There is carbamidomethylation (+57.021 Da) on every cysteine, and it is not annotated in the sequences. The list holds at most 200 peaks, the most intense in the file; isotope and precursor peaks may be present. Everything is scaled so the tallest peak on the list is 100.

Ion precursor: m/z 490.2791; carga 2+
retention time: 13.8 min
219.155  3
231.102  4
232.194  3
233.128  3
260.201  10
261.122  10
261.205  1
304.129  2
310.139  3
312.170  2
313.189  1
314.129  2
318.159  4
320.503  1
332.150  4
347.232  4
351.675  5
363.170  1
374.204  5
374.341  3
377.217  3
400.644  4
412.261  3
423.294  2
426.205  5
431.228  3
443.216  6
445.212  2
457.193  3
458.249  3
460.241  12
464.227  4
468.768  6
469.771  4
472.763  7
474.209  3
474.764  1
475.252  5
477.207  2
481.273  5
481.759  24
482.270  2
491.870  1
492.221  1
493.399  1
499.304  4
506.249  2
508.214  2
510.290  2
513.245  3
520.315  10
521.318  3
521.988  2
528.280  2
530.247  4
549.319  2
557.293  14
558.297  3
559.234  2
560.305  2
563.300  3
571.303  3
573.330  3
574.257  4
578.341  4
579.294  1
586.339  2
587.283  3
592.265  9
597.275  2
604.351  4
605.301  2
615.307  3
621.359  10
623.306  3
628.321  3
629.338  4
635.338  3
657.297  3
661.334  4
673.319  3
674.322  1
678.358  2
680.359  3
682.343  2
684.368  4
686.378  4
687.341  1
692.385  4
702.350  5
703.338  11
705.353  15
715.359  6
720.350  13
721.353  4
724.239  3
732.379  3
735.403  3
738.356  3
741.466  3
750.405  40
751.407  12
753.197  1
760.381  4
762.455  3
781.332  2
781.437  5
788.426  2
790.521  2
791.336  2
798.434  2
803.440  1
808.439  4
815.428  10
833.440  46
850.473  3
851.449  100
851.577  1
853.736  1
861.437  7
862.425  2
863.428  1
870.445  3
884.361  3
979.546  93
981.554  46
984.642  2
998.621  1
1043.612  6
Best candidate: KTETPYIK (0.99)
Chemical formula: C45H74N10O14; Mass error: +5.2 ppm; Matched intensity: 56%; Cleavages seen: 7 of 7; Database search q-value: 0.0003; Measured neutral mass: 978.544 Da; Order taken from the database: none
Assigned peaks: y2 +IK = 260.201 | y4 +PY = 520.315 | y5 +T = 621.359 | y6 +E = 750.405 | y7 +T = 851.449 | b4 = 460.241 | b5 +P = 557.293 | b6 +Y = 720.350 | b7 +I = 833.440 | b4-NH3 = 443.216 | b6-H2O = 702.350 | b6-NH3 = 703.338 | b6-H2O(2+) = 351.675 | b7-H2O = 815.428 | parent-H2O(2+) = 481.273 | parent-NH3(2+) = 481.759 | parent = 979.546 | internal PY-CO = 233.128 | internal PY = 261.122 | internal TPYI = 475.252 | y2 13C = 261.205 | y4 13C = 521.318 | b5 13C = 558.297 | b6 13C = 721.353 | y6 13C = 751.407

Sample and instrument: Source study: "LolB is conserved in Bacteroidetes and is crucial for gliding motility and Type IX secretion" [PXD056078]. Source species: Flavobacterium johnsoniae. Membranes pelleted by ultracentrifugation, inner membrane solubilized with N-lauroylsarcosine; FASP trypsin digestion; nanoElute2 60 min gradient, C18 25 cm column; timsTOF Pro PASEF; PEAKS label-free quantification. Digestion of the proteins employed trypsin. The peptides were measured on timsTOF Pro.